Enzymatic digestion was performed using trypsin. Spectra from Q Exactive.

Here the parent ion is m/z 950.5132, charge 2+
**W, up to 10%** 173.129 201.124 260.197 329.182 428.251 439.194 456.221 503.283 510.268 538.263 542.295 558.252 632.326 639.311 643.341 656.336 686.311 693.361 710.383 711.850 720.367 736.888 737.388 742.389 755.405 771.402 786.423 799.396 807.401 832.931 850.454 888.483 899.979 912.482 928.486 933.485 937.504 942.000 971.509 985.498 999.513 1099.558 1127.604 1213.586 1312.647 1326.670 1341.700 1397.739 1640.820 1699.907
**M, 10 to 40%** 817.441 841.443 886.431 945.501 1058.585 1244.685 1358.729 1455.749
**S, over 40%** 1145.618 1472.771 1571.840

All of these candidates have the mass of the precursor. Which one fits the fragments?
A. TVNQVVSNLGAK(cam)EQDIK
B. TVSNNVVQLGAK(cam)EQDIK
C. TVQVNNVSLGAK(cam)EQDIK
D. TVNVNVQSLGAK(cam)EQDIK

C, sequence TVQVNNVSLGAK(cam)EQDIK. The b and y ion matches total 15 for A, 13 for B, 25 for C and 15 for D.

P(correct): 90%
Assignments: 1145.618 -> y(10), 1472.771 -> y(13), 1571.840 -> y(14), 945.501 -> y(8), 1358.729 -> y(12), 1244.685 -> y(11), 1058.585 -> y(9), 1455.749 -> y(13)-NH3, 841.443 -> y(15)-H2O++, 817.441 -> y(6), 1640.820 -> b(15), 1699.907 -> y(15), 329.182 -> b(3), 850.454 -> y(15)++, 888.483 -> y(7), 942.000 -> prec-NH3++, 632.326 -> y(5), 755.405 -> b(7), 737.388 -> b(7)-H2O, 1127.604 -> y(10)-H2O, 1341.700 -> y(12)-NH3, 639.311 -> b(6)-NH3, 656.336 -> b(6), 786.423 -> y(14)++, 1397.739 -> b(13), 736.888 -> y(13)++, 503.283 -> y(4), 428.251 -> b(4), 899.979 -> y(16)++, 558.252 -> int(K(cam)EQD), 260.197 -> y(2), 173.129 -> a(2), 201.124 -> b(2), 542.295 -> b(5), 456.221 -> int(QVNN), 937.504 -> b(9)-H2O